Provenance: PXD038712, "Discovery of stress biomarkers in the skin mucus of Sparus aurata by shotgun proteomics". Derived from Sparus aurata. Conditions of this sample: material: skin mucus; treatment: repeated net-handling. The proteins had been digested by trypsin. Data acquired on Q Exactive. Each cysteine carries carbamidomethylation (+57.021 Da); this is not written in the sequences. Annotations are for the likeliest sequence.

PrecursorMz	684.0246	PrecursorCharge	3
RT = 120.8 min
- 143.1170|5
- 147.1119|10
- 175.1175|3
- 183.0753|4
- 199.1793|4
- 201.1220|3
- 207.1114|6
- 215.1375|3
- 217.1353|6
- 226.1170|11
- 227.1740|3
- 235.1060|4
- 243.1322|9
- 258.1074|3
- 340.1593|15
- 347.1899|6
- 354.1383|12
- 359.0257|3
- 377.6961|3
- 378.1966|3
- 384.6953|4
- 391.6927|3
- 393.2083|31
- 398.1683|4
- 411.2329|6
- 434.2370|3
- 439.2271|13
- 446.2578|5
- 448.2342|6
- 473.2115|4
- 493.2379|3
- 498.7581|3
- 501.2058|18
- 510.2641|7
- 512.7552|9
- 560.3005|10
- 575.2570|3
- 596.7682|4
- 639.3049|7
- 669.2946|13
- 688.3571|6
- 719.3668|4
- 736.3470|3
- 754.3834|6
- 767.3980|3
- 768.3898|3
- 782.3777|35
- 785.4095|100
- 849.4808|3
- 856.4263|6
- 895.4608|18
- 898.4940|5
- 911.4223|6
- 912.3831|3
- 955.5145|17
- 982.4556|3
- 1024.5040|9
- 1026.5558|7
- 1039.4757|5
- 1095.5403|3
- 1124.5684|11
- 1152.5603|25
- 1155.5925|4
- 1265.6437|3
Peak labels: 147.1119 [y1 +K]; 347.1899 [y3 +AE]; 446.2578 [y4 +V]; 560.3005 [y5 +N]; 688.3571 [y6 +Q]; 785.4095 [y7 +P]; 393.2083 [y7++]; 898.4940 [y8 +L]; 955.5145 [y9 +G]; 1026.5558 [y10 +A]; 1155.5925 [y11 +E]; 354.1383 [b3 +SEH]; 501.2058 [b4 +F]; 669.2946 [b6 +PA]; 782.3777 [b7 +L]; 391.6927 [b7++]; 895.4608 [b8 +L]; 448.2342 [b8++]; 1024.5040 [b9 +E]; 512.7552 [b9++]; 1095.5403 [b10 +A]; 1152.5603 [b11 +G]; 1265.6437 [b12 +L]; 767.3980 [y7-H2O]; 768.3898 [y7-NH3]; 384.6953 [y7-NH3++]; 439.2271 [b8-H2O++]; 473.2115 [a4]; 754.3834 [a7]; 1124.5684 [a11]; 199.1793 [int LL-CO]; 215.1375 [int LE-CO]; 226.1170 [int PQ]; 227.1740 [int LL]; 243.1322 [int LE]; 258.1074 [int EAG]; 340.1593 [int PQN]; 510.2641 [int PQNVA]; 639.3049 [int PQNVAE]
Sequence: SEHFPALLEAGLPQNVAEK (confidence 99%)
Mods: none
Elemental formula: C92H144N24O29
Precursor mass error: -0.6 ppm
Share of listed intensity explained: 82%
Bonds covered: 14 of 18
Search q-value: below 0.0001
From protein: Synaptotagmin binding, cytoplasmic RNA interacting protein (SYNCRIP, A0A671U0E9)
Location: 25-43
Precursor neutral mass: 2049.052 Da
Order taken from the database: S1-H3, P5-A6, A17-E18